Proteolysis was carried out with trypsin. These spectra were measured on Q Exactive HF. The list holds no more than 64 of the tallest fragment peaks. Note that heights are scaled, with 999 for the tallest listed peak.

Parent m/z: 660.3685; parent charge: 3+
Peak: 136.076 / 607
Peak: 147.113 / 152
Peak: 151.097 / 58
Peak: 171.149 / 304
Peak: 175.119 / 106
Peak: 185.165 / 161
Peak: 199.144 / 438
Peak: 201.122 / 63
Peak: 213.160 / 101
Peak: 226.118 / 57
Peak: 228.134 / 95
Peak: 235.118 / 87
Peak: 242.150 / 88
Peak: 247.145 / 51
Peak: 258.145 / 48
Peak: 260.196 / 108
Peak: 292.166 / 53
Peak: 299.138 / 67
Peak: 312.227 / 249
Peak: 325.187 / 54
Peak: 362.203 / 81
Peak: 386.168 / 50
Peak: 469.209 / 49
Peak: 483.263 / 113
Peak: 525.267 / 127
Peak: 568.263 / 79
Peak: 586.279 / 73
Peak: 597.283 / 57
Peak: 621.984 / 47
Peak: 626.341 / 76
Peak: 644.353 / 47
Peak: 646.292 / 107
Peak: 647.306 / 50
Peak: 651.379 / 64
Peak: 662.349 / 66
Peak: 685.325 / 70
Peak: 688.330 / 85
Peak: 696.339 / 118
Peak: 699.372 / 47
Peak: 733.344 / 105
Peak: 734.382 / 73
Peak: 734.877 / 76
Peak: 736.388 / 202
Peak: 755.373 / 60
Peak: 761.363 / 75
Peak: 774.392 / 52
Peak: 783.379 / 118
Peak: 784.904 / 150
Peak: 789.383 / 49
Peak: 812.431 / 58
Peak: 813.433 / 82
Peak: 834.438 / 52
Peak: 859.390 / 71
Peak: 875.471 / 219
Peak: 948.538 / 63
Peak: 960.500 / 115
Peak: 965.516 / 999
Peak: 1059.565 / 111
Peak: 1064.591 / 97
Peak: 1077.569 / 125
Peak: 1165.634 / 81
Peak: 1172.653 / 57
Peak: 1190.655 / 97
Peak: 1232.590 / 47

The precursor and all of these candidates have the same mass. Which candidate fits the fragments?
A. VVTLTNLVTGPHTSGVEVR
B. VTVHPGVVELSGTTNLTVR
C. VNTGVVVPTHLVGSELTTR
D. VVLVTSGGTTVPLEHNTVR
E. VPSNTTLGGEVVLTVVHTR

(D)

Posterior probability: 99%
Explained peaks: 175.119 y1, 626.341 y5, 755.373 y6, 965.516 y8, 483.263 y8++, 1064.591 y9, 1165.634 y10, 662.349 y12++, 734.382 y14++, 784.904 y15++, 834.438 y16++, 199.144 b2, 312.227 b3, 171.149 a2, 734.877 y14++ 13C